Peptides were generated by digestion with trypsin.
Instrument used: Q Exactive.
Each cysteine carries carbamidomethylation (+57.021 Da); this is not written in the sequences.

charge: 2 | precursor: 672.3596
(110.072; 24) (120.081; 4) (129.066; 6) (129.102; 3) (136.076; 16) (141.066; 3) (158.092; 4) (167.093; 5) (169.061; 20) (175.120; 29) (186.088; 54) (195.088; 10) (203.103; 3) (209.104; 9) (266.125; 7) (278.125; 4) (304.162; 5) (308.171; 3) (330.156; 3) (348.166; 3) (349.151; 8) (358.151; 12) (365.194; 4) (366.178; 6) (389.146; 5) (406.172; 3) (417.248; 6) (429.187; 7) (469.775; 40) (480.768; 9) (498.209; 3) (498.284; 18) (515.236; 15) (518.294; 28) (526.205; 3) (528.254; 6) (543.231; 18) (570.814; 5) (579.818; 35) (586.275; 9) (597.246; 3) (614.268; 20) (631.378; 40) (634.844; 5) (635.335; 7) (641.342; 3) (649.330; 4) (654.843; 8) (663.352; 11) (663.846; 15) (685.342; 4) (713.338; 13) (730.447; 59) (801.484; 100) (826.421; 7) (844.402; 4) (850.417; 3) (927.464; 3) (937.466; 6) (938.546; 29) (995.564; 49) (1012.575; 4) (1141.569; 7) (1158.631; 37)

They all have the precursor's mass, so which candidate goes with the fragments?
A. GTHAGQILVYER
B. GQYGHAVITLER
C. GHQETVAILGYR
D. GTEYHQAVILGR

Select B (GQYGHAVITLER).

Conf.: high
Explained peaks:
Imm-H 110.072
Imm-Y 136.076
a(2) 158.092
int GH-CO 167.093
b(2)-NH3 169.061
y(1) 175.120
b(2) 186.088
int GH 195.088
int HA 209.104
int GHA 266.125
y(2) 304.162
int HAV 308.171
b(7)-H2O(2+) 348.166
b(3) 349.151
int YGH 358.151
int GHAV 365.194
b(4)-NH3 389.146
b(4) 406.172
y(3) 417.248
int YGHA 429.187
y(8)(2+) 469.775
y(9)(2+) 498.284
a(5) 515.236
y(4) 518.294
b(5)-NH3 526.205
b(5) 543.231
y(10)-H2O(2+) 570.814
y(10)(2+) 579.818
a(6) 586.275
b(6)-NH3 597.246
b(6) 614.268
y(5) 631.378
y(11)-H2O(2+) 634.844
y(11)-NH3(2+) 635.335
p-H2O(2+) 663.352
p-NH3(2+) 663.846
a(7) 685.342
b(7) 713.338
y(6) 730.447
y(7) 801.484
b(8) 826.421
b(9) 927.464
y(8) 938.546
y(9) 995.564
y(10) 1158.631